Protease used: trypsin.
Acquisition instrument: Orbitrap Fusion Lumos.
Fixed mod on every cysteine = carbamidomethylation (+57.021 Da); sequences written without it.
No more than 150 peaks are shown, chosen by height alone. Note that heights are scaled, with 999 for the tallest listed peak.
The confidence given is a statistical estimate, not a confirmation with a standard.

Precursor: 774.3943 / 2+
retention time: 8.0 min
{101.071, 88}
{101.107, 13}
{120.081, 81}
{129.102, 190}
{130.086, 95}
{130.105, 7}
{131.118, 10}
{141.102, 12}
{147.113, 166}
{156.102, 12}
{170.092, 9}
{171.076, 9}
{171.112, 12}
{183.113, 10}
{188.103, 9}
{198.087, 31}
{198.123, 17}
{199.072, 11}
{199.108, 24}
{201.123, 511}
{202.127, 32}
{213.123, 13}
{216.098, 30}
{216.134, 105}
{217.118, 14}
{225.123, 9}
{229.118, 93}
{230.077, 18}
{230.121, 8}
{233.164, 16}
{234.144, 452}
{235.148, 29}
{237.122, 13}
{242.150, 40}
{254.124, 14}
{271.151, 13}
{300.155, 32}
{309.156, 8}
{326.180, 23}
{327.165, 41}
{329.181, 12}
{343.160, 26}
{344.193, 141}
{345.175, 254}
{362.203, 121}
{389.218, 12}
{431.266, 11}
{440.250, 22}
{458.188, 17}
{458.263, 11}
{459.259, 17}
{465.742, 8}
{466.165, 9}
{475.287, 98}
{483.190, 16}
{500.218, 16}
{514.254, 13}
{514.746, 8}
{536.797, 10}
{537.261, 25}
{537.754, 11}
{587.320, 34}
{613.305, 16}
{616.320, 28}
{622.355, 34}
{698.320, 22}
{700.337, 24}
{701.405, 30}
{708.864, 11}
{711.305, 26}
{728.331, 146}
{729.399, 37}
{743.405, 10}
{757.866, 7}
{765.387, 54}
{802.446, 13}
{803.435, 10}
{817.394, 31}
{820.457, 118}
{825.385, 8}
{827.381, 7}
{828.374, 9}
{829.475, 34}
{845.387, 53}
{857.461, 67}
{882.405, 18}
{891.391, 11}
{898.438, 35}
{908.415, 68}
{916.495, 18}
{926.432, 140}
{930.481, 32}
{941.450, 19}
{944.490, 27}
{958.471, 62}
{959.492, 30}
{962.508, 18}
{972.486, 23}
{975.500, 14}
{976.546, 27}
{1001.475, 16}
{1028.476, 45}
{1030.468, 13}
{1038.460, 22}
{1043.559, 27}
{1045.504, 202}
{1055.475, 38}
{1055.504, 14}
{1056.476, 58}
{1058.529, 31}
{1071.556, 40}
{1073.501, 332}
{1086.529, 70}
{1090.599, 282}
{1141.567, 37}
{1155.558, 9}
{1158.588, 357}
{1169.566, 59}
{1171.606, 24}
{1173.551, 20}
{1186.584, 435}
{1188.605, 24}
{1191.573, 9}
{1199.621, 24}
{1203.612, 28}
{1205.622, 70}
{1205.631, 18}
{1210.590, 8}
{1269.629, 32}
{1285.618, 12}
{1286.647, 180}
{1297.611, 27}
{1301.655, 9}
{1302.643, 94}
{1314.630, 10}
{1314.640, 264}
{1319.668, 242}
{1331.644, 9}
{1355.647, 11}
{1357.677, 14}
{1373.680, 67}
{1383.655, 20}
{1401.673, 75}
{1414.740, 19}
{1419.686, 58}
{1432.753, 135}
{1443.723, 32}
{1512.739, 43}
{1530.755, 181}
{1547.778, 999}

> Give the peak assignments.
147.113 y1 +K, 234.144 y2 +S, 362.203 y3 +Q, 475.287 y4 +L, 622.355 y5 +F, 820.457 y7 +PT, 1090.599 y9 +NR, 1205.631 y10 +D, 1319.668 y11 +N, 1432.753 y12 +I, 229.118 b2 +DI, 343.160 b3 +N, 458.188 b4 +D, 728.331 b6 +NR, 825.385 b7 +P, 926.432 b8 +T, 1073.501 b9 +F, 1186.584 b10 +L, 1314.640 b11 +Q, 1401.673 b12 +S, 129.102 y1-H2O, 130.086 y1-NH3, 216.134 y2-H2O, 217.118 y2-NH3, 344.193 y3-H2O, 345.175 y3-NH3, 458.263 y4-NH3, 802.446 y7-H2O, 803.435 y7-NH3, 536.797 y9-H2O++, 1188.605 y10-NH3, 1301.655 y11-H2O, 1302.643 y11-NH3, 1414.740 y12-H2O, 711.305 b6-NH3, 908.415 b8-H2O, 1056.476 b9-NH3, 1169.566 b10-NH3, 1297.611 b11-NH3, 1383.655 b12-H2O, 201.123 a2, 700.337 a6, 898.438 a8, 1045.504 a9, 1158.588 a10, 1286.647 a11, 1373.680 a12, 765.387 precursor-H2O++, 1547.778 precursor, 171.112 int PT-CO, 188.103 int QS-CO, 198.087 int QS-H2O, 199.108 int PT, 216.098 int QS, 230.077 int ND, 242.150 int LQ, 271.151 int NR, 329.181 int LQS, 389.218 int FLQ, 459.259 int PTFL, 500.218 int NDNR, 587.320 int PTFLQ, 101.071 imm. Q, 101.107 imm. K, 120.081 imm. F, 130.105 y1-H2O iso1, 202.127 a2 iso1, 230.121 b2 iso1, 235.148 y2 iso1

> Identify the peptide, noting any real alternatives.
1) DINDNRPTFLQSK (firm, 99%)

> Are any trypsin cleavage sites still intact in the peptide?
No missed cleavages.

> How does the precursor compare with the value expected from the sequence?
The computed m/z is 774.3943; the error is therefore 0.0 ppm.